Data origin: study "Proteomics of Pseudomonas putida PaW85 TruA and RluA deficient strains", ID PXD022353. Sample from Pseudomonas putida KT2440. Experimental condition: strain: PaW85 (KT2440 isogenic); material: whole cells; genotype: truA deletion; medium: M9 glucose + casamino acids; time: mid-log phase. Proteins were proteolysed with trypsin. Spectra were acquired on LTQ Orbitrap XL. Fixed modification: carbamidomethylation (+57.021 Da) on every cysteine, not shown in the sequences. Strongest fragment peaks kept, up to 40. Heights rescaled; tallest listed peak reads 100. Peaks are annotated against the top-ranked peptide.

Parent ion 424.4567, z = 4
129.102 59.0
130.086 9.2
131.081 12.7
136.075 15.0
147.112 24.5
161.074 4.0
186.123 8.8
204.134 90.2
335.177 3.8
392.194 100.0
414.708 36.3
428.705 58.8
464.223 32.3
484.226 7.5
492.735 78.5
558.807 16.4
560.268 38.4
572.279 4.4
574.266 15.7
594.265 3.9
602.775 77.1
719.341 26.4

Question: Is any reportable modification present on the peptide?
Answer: No, none to report.

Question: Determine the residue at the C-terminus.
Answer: K = lysine.

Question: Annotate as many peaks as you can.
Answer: 129.102 (y1-H2O) | 130.086 (y1-NH3) | 136.075 (Imm-Y) | 147.112 (y1) | 186.123 (y2-H2O) | 204.134 (y2) | 335.177 (y3) | 392.194 (y4) | 428.705 (b7(2+)) | 464.223 (b8(2+)) | 484.226 (b9-NH3(2+)) | 492.735 (b9(2+)) | 572.279 (b5) | 574.266 (b10(2+)) | 594.265 (b11-NH3(2+)) | 602.775 (b11(2+)) | 719.341 (b6)

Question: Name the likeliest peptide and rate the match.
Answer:
#1 QRGTEFHAGYGVGMGK - 99%

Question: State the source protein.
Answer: Large ribosomal subunit protein bL27 (rpmA, Q88Q09), residues 40 to 55.

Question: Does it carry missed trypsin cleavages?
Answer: The enzyme failed to cut after R2, giving a count of 1.

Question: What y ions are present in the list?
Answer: y1, y2, y3 and y4.